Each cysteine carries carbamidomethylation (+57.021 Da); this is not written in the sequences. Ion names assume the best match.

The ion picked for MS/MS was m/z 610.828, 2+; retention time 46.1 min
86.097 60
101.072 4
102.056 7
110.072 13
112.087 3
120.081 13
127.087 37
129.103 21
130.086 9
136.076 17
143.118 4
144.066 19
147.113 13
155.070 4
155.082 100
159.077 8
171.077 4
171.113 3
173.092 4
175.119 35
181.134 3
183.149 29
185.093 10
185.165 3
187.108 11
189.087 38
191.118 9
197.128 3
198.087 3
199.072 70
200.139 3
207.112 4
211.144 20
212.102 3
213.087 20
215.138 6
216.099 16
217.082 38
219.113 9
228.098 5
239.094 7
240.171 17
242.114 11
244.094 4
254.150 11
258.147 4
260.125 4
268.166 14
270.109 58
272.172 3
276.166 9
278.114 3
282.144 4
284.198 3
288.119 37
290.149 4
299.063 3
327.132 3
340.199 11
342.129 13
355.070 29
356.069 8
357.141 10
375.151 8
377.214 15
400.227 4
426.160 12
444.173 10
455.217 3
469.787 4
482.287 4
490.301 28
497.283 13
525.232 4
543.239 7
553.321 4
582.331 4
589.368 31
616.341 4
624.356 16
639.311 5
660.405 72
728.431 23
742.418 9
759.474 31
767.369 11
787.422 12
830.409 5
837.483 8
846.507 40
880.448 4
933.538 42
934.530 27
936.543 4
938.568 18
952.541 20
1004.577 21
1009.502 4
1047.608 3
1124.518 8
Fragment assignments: {"175.119": "y1", "276.166": "y2", "377.214": "y3", "490.301": "y4", "589.368": "y5", "660.405": "y6", "759.474": "y7", "846.507": "y8", "933.538": "y9", "1004.577": "y10", "553.321": "y11^2", "217.082": "b2", "288.119": "b3", "375.151": "b4", "199.072": "b2-H2O", "270.109": "b3-H2O", "357.141": "b4-H2O", "444.173": "b5-H2O", "543.239": "b6-H2O", "189.087": "a2", "260.125": "a3", "143.118": "int. VA-CO", "155.082": "int. TA-H2O", "159.077": "int. AS", "171.113": "int. VA", "173.092": "int. TA", "187.108": "int. SV", "197.128": "int. LT-H2O", "215.138": "int. LT", "258.147": "int. SVA", "284.198": "int. AVL", "86.097": "L/I immonium", "112.087": "R-NH3 immonium"}
Sequence: DTASSVAVLTTR (confidence 0.99)
Theoretical neutral mass: 1219.6408 Da; Intensity explained: 55%; Bond coverage: 11 of 11; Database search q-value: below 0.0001; Species: Paracoccus denitrificans; Observed mass: 1219.641 Da; Stretches of unproven order: none

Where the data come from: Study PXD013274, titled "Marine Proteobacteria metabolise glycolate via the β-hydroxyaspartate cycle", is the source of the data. The sample material stems from Paracoccus denitrificans PD1222. The sample: strain: PD1222; material: cells; time: mid-exponential phase; extract: SDS lysate, tryptic peptides (SP3). Protease: trypsin. Mass spectrometer: Q Exactive.